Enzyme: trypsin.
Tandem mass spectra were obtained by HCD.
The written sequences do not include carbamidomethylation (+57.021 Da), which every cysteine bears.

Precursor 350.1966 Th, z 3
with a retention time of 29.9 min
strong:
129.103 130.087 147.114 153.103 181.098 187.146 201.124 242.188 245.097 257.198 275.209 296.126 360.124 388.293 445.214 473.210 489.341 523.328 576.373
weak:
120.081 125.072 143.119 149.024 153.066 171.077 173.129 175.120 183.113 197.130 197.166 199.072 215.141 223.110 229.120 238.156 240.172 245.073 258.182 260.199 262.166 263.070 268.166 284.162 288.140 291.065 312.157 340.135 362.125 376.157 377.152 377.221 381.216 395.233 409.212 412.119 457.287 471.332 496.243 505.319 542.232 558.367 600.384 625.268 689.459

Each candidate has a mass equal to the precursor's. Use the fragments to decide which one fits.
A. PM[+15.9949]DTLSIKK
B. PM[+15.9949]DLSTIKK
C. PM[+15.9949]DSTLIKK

Selected: B, PM[+15.9949]DLSTIKK. Tally of matched b and y ions: 6 for A, 9 for B and 6 for C.

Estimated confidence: 99%
Fragment ions:
129.103 y1-H2O
130.087 y1-NH3
147.114 y1
173.129 int. LS-CO
181.098 b2-CH4SO
183.113 int. LS-H2O
187.146 int. TI-CO
197.130 int. TI-H2O
201.124 int. LS
215.141 int. TI
229.120 int. DL
242.188 int. IK
245.097 b2
257.198 y2-H2O
258.182 y2-NH3
263.070 int. M[+15.9949]D
275.209 y2
296.126 b3-CH4SO
360.124 b3
376.157 int. M[+15.9949]DL
388.293 y3
409.212 b4-CH4SO
445.214 a4
471.332 y4-H2O
473.210 b4
489.341 y4
496.243 b5-CH4SO
542.232 b5-H2O
558.367 y5-H2O
576.373 y5
689.459 y6